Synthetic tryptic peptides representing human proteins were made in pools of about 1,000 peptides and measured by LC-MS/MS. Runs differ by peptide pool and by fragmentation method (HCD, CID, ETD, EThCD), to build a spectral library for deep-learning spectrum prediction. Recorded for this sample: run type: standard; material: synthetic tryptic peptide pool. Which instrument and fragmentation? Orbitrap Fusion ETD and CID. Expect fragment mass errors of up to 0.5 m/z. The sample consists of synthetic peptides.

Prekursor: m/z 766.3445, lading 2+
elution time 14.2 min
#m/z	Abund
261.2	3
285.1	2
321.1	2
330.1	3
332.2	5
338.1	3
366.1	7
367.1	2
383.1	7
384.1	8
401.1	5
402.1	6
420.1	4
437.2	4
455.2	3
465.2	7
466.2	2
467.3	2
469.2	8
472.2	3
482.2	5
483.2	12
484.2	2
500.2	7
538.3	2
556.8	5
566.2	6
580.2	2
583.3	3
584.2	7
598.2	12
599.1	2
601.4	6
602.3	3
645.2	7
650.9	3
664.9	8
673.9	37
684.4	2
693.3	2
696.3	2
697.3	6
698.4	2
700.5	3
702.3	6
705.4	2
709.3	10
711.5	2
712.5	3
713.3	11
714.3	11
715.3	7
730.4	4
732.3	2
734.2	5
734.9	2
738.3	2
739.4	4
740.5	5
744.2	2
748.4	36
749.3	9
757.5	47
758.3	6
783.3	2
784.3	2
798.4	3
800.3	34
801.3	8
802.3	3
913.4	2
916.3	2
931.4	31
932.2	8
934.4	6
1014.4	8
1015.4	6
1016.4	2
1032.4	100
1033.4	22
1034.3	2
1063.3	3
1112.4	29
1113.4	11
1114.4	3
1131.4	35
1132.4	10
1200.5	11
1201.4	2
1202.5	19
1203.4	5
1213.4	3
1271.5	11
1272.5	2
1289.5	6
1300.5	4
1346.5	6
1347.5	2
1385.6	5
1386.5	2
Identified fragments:
* 261.2 = y2 +NK
* 332.2 = y3 +A
* 469.2 = y4 +H
* 598.2 = y5 +E
* 713.3 = y6 +D
* 800.3 = y7 +S
* 931.4 = y8 +M
* 1032.4 = y9 +T
* 1131.4 = y10 +V
* 566.2 = y10 2+
* 1202.5 = y11 +A
* 1289.5 = y12 +S
* 645.2 = y12 2+
* 1346.5 = y13 +G
* 673.9 = y13 2+
* 709.3 = y14 2+ +A
* 330.1 = b4
* 401.1 = b5 +A
* 500.2 = b6 +V
* 601.4 = b7 +T
* 732.3 = b8 +M
* 934.4 = b10 +SD
* 1063.3 = b11 +E
* 1200.5 = b12 +H
* 1271.5 = b13 +A
* 1385.6 = b14 +N
* 696.3 = y6-NH3
* 783.3 = y7-NH3
* 913.4 = y8-H2O
* 1014.4 = y9-H2O
* 664.9 = y13-H2O 2+
* 383.1 = b5-H2O
* 384.1 = b5-NH3
* 482.2 = b6-H2O
* 483.2 = b6-NH3
* 583.3 = b7-H2O
* 584.2 = b7-NH3
* 714.3 = b8-H2O
* 916.3 = b10-H2O
* 472.2 = a6
* 757.5 = p-H2O 2+
* 484.2 = b6-NH3 isotope
* 599.1 = y5 isotope
* 602.3 = b7 isotope
* 932.2 = y8 isotope
* 1033.4 = y9 isotope
* 1132.4 = y10 isotope
* 1201.4 = b12 isotope
* 1203.4 = y11 isotope
* 1347.5 = y13 isotope
* 1386.5 = b14 isotope
Proposed peptides: {"NAGSAVTMSDEHANK": 0.99}
Monoisotopic mass: 1530.6733 Da
Share of listed intensity explained: 70%
Cleavages seen: 14 of 14
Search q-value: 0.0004
Residues whose order the peaks leave open: none